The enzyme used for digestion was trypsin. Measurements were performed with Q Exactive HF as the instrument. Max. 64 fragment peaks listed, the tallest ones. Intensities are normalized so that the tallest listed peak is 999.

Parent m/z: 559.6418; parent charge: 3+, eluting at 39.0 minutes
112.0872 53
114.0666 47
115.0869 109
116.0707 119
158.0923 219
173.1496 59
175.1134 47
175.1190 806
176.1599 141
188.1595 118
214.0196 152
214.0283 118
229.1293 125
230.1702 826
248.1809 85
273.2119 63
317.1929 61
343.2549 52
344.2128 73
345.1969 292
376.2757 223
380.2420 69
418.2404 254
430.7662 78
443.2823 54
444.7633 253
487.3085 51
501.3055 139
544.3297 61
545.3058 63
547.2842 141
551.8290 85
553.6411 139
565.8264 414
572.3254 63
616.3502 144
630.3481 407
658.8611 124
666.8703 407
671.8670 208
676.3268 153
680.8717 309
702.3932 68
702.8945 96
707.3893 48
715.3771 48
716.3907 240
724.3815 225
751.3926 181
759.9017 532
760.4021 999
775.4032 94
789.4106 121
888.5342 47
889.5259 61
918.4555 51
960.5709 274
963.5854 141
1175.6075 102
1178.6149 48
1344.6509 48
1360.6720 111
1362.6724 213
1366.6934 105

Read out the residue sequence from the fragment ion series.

Converting the precursor at m/z 559.6418 (3+) to neutral mass gives 1675.904 Da.

y-ion ladder, read starting at the C-terminus, from H2O plus a proton (19.018):
y1 175.1190: +156.1012 = R
y3 317.1929: +142.0739 = tentatively A + A
y4 418.2404: +101.0475 = T
y5 547.2842: +129.0438 = E
y6 676.3268: +129.0426 = E
y7 789.4106: +113.0838 = L/I
y8 918.4555: +129.0449 = E
MH+ exceeds the last y ion by 758.46, corresponding to residues left unassigned

Result: [758.46 Da]ELEET[142.0739 Da]R, incomplete where a mass is shown. I and L are not distinguished.

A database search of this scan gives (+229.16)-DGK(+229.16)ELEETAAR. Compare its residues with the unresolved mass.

The gap of 758.46 is (+229.16)-DGK(+229.16), calculated 758.469.
The gap of 142.0739 is AA, calculated 142.074.
The whole peptide comes to 1675.915 Da, against 1675.904 measured.

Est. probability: 99%
Labelled peaks: 175.1190 = y1, 317.1929 = y3, 418.2404 = y4, 547.2842 = y5, 676.3268 = y6, 789.4106 = y7, 918.4555 = y8, 666.8703 = y10++, 345.1969 = b1, 380.2420 = b3++, 444.7633 = b4++, 501.3055 = b5++, 565.8264 = b6++, 630.3481 = b7++, 680.8717 = b8++, 716.3907 = b9++, 158.0923 = y1-NH3, 229.1293 = y2-NH3, 671.8670 = b8-H2O++, 707.3893 = b9-H2O++, 553.6411 = precursor-H2O+++, 487.3085 = int. K(+229.16)E, 544.3297 = int. GK(+229.16)E, 112.0872 = immonium R-NH3, 230.1702 = intact tag